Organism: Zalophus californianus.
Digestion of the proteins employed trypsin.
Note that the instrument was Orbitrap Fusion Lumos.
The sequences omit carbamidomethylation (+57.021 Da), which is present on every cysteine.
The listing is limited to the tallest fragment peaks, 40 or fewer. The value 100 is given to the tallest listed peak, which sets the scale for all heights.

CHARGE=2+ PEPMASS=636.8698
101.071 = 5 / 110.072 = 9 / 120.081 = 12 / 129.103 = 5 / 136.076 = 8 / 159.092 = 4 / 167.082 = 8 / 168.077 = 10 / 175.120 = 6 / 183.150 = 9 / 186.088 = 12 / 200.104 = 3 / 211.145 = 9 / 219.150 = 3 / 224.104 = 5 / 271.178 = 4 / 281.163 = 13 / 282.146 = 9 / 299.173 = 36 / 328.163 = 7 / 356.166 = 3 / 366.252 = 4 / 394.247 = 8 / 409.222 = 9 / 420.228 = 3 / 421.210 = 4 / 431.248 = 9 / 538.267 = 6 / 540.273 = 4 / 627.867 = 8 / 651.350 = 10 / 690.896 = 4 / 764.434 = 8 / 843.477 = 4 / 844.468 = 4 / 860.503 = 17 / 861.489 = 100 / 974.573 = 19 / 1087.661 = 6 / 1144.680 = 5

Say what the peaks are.
101.071 (a1+), 120.081 (Imm-F), 168.077 (b2-H2O+), 175.120 (y1+), 183.150 (internal-LP-CO), 186.088 (b2+), 211.145 (internal-LP), 271.178 (a3+), 281.163 (b3-H2O+), 282.146 (b3-NH3+), 299.173 (b3+), 394.247 (b4-H2O+), 409.222 (y3+), 431.248 (y7++), 538.267 (y4+), 627.867 (p-H2O++), 651.350 (y5+), 764.434 (y6+), 843.477 (y7-H2O+), 844.468 (y7-NH3+), 861.489 (y7+), 974.573 (y8+), 1087.661 (y9+), 1144.680 (y10+)

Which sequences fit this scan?
QGLLPLLESFR
Match confidence: almost certain

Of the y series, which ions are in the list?
y1, y3, y4, y5, y6, y7, y8, y9 and y10.